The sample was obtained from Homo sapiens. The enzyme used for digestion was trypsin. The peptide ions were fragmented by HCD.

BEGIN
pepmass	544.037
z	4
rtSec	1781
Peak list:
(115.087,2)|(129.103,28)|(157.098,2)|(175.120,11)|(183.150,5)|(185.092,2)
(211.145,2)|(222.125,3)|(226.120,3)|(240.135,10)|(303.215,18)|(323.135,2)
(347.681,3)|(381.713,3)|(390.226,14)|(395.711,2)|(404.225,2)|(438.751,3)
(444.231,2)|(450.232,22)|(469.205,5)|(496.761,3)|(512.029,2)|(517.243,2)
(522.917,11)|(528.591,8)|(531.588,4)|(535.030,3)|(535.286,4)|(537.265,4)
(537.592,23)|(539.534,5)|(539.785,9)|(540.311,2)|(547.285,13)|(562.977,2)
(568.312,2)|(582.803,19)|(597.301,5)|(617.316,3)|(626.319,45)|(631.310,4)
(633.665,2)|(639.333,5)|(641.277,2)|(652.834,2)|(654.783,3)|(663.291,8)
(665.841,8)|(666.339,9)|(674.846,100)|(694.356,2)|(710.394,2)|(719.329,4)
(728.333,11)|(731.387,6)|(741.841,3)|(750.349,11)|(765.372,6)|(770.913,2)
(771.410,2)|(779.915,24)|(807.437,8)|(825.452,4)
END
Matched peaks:
mz,ion
674.846,y12++
626.319,y11++
779.915,y14++
450.232,y12+++
582.803,y10++
547.285,y9++
175.120,y1+
240.135,b2-H2O+
666.339,y12-NH3++
539.785,precursor-NH3++++
665.841,y12-H2O++
807.437,b7-H2O+
765.372,y6+
731.387,y13++
539.534,precursor-H2O++++
639.333,y17+++
469.205,b4-H2O+
183.150,internal-PL-CO
597.301,b5-H2O+
825.452,b7+
496.761,y8++
617.316,y11-H2O++
347.681,b6-H2O++
404.225,b7-H2O++
211.145,internal-PL
157.098,internal-PS-CO
771.410,y14-H2O++ isotope
185.092,internal-PS
694.356,b6-H2O+
562.977,y15+++
770.913,y14-H2O++
Candidate: EKNDKPLPSATARPNTFMR - very strong, 99%
Protein: Eukaryotic translation initiation factor 4 gamma 3 (EIF4G3, O43432); Residues: 1135-1153; Measured neutral mass: 2172.119 Da